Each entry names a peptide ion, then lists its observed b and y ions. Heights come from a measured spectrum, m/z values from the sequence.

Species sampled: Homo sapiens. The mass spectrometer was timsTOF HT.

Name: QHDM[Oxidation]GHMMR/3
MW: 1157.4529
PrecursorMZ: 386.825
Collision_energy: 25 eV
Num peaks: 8
287.63 47 y4^2+
306.16 71 y2
316.14 100 y5^2+
381.15 59 b3
437.20 87 y3
447.17 41 y7^2+
574.26 81 y4
631.28 57 y5

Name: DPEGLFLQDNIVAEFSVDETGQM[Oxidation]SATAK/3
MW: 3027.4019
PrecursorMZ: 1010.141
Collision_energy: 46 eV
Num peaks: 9
399.15 88 b4
512.24 39 b5
744.34 100 y14^2+
772.39 69 b7
809.38 79 y8
910.43 63 y9
1154.50 77 y11
1340.60 45 y13
1487.67 65 y14

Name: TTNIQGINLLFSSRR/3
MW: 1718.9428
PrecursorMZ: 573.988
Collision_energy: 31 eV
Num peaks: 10
439.76 39 y7^2+
553.33 56 y9^2+
558.29 34 b5
581.84 100 y10^2+
645.87 81 y11^2+
652.35 23 y5
702.41 46 y12^2+
759.43 86 y13^2+
992.56 33 y8
1162.67 37 y10

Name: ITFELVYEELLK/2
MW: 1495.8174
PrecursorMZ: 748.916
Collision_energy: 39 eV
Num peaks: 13
373.28 45 y3
491.25 52 b4
502.32 100 y4
604.33 25 b5
631.37 29 y5
703.40 37 b6
794.43 24 y6
893.50 71 y7
995.51 54 b8
1006.58 35 y8
1135.62 33 y9
1282.69 40 y10
1383.74 27 y11

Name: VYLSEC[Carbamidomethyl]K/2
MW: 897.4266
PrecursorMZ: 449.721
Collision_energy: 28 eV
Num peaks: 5
307.14 79 y2
436.19 100 y3
523.22 35 y4
636.30 82 y5
799.37 58 y6

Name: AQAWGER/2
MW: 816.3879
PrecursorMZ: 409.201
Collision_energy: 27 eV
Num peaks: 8
200.10 6 b2
271.14 9 b3
304.16 5 y2
361.18 17 y3
457.22 8 b4
547.26 24 y4
618.30 100 y5
746.36 9 y6

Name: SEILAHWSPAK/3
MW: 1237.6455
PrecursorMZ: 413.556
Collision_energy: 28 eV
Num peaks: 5
315.20 100 y3
402.23 36 y4
455.25 89 y8^2+
588.31 58 y5
796.41 46 y7

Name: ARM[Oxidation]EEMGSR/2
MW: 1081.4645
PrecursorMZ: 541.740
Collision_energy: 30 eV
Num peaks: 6
319.17 23 y3
450.21 48 y4
504.22 100 b4
579.26 46 y5
708.30 32 y6
821.33 63 b7